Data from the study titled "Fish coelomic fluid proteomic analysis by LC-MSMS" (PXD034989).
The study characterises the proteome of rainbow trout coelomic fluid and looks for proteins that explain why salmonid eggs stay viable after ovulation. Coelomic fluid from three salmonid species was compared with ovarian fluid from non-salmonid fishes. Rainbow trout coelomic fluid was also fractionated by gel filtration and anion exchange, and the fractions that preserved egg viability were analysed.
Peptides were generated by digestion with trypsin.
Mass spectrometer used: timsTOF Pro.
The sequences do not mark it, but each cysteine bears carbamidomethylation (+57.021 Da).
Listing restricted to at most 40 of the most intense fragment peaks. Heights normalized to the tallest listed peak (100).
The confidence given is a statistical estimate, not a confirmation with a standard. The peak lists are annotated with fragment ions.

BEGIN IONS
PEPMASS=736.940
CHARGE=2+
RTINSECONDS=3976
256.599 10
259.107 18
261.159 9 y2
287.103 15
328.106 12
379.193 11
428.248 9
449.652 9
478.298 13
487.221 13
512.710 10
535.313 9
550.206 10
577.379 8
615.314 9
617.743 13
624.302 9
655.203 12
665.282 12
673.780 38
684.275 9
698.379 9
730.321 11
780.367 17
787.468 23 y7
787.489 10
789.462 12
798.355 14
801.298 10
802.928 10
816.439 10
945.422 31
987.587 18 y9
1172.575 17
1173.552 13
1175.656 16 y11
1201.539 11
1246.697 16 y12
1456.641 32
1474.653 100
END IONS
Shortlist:
  LLASTTVSLNLVNK, probability 0.90
Calculated monoisotopic mass: 1471.8610 Da
Intensity explained: 13%
Backbone bonds with an ion: 5 of 13
Protein: Complement C3 isoform X1 (LOC106564830, A0A1S3L7F1)
Residues: 69-82
Residues whose order the peaks leave open: S4-T5, T6-V7, S8-V12, N13-K14